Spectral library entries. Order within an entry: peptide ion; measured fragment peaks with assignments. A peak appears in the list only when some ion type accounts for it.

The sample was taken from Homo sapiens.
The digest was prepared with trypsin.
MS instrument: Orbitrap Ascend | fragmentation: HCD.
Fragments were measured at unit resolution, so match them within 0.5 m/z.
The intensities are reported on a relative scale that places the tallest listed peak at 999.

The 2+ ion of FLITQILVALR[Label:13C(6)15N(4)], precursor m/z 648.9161
233.12 454 a2
261.10 288 b2
346.16 144 a3
519.02 181 y9^2
581.42 225 y5
585.34 175 b5-18
694.61 440 y6
822.51 500 y7
823.35 117 y7 13C
829.58 175 b7
923.60 999 y8
1036.74 735 y9
Conf.: 0.99

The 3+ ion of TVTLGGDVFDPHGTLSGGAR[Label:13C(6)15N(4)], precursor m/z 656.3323
173.10 966 a2
185.12 65 y1
201.05 308 b2
284.08 129 b3-18
433.28 250 y9^2
457.17 69 y5
481.60 448 y10^2
539.39 59 y11^2
612.82 150 y12^2
662.39 159 y13^2
671.38 100 y7
728.46 443 y8
729.48 56 y8 13C
748.29 124 y15^2
776.92 816 y16^2
833.47 198 y17^2
865.39 114 y9
875.10 111 y18-18^2
883.91 462 y18^2
962.52 999 y10
963.51 175 y10 13C
1077.54 202 y11
1224.57 157 y12
Conf.: 0.99

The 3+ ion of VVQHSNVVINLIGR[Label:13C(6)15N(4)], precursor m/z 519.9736
185.13 237 y1
199.12 174 b2
242.14 333 y2
355.15 579 y3
356.00 152 y3 13C
432.24 205 b8^2
464.21 123 b4
468.34 438 y4
582.42 902 y5
583.40 224 y5 13C
665.37 573 b6
666.43 132 b6 13C
678.44 146 y6-17 or b13-18^2
695.43 999 y6
696.52 211 y6 13C
764.45 885 b7
765.41 220 b7 13C
863.50 385 b8
Conf.: 0.99